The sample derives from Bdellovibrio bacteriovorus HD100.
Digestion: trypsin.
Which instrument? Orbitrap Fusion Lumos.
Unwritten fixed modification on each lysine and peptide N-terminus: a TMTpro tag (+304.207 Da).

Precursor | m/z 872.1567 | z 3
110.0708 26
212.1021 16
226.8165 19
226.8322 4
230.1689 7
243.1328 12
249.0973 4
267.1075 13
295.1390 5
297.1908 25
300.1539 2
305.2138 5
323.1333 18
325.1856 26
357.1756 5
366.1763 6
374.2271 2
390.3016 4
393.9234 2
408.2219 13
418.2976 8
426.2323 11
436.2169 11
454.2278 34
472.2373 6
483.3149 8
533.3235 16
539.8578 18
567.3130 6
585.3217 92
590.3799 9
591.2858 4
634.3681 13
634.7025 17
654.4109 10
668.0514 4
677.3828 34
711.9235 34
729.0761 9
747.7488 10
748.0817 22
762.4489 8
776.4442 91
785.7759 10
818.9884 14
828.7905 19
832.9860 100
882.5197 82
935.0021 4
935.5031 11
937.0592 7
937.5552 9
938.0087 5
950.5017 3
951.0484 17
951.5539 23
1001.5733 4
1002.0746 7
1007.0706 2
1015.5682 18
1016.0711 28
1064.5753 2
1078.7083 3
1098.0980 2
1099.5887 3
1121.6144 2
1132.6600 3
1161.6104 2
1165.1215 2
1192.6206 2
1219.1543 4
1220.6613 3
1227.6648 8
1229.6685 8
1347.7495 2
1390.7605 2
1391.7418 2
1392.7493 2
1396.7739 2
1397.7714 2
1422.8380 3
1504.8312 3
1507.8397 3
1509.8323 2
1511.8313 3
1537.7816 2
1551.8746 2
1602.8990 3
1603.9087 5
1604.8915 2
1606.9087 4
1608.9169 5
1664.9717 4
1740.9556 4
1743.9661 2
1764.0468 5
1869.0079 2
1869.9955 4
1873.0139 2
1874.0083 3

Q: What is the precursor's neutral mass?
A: 2613.448 Da, the result of (m/z minus 1.00728) times 3.

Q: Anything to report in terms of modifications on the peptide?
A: No.

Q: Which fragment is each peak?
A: 374.2271 [y3 +LEL] | 585.3217 [y6 +PGG] | 1192.6206 [y11] | 418.2976 [b1 +I] | 533.3235 [b2 +D] | 483.3149 [b3(2+) +K] | 1078.7083 [b4 +I] | 539.8578 [b4(2+)] | 590.3799 [b5(2+) +T] | 654.4109 [b6(2+) +Q] | 1422.8380 [b7 +D] | 711.9235 [b7(2+)] | 1551.8746 [b8 +E] | 776.4442 [b8(2+)] | 1664.9717 [b9 +L] | 832.9860 [b9(2+)] | 1764.0468 [b10 +V] | 882.5197 [b10(2+)] | 951.0484 [b11(2+) +H] | 1015.5682 [b12(2+) +E] | 243.1328 [y2-H2O] | 567.3130 [y6-H2O] | 390.3016 [a1] | 212.1021 [PGG internal] | 249.0973 [HE-H2O internal] | 267.1075 [HE internal] | 300.1539 [GLE internal] | 325.1856 [PGGL internal] | 357.1756 [GGLE internal] | 366.1763 [VHE internal] | 454.2278 [PGGLE internal] | 110.0708 [H immonium] | 305.2138 [whole tag] | 951.5539 [b11(2+)+i] | 1016.0711 [b12(2+)+i]

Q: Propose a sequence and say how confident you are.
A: IDKITQDELVHEPGGLEL
Posterior probability: 99%

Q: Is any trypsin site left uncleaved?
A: The count is 1, after K3.

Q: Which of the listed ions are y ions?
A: y3, y6 and y11.

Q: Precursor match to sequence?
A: Calc. m/z 872.1576, error -1.1 ppm.